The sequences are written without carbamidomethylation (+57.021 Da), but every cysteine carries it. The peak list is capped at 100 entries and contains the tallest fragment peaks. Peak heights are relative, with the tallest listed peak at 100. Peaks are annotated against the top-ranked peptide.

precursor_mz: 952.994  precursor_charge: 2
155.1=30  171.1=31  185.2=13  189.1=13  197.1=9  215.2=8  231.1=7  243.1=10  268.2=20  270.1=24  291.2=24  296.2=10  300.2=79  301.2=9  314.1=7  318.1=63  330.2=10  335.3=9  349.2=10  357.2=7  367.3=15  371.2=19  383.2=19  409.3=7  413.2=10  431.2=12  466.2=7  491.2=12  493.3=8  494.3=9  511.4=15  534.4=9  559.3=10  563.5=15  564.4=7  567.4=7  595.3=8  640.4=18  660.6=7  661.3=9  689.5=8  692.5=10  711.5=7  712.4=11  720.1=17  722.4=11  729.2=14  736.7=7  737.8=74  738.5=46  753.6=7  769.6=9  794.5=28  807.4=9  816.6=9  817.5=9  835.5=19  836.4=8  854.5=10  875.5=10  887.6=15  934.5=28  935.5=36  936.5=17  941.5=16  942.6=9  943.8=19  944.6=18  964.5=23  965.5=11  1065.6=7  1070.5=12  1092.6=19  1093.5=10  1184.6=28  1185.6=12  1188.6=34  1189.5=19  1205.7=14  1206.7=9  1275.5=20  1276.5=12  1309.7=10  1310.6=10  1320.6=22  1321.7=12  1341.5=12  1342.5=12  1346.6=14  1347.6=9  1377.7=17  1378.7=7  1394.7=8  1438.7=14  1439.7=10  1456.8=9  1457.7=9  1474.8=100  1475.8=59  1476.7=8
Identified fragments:
1474.8	y13+
300.2	b3-H2O+
737.8	y13++
318.1	b3+
1475.8	y13+ iso1
171.1	b2-H2O+
155.1	y1+
1184.6	y10+
794.5	y14++
270.1	y2+
964.5	b9+
1320.6	y11+
835.5	b8+
383.2	y3+
640.4	y5+
1377.7	y12+
941.5	y8+
511.4	y4+
189.1	b2+
1070.5	y9+
1321.7	y11+ iso1
1185.6	y10+ iso1
431.2	b4+
965.5	b9+ iso1
854.5	y7+
413.2	b4-H2O+
1457.7	y13-NH3+
1456.8	y13-H2O+
494.3	y4-NH3+
942.6	y8+ iso1
836.4	b8+ iso1
493.3	y4-H2O+
689.5	y12++
1394.7	b13+
567.4	b6-H2O+
1378.7	y12+ iso1
ID: STELPGK(+8.01)NESTIEQIDK(+8.01)
Estimated confidence: confident
PTMs: a heavy SILAC label on K7 and a heavy SILAC label on K17 | Molecular formula: C67[13C]12H133N17[15N]4O32 | Monoisotopic mass: 1903.9709 Da | Explained intensity: 50% | Backbone bonds with an ion: 14 of 16 | Source protein: Tyrosine-protein phosphatase non-receptor type 12 (PTPN12, Q05209) | Neutral mass: 1903.973 Da

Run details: Sample source (organism): Homo sapiens. Instrument of acquisition: Orbitrap Fusion. Low-resolution MS/MS; allow 0.5 m/z on fragment masses.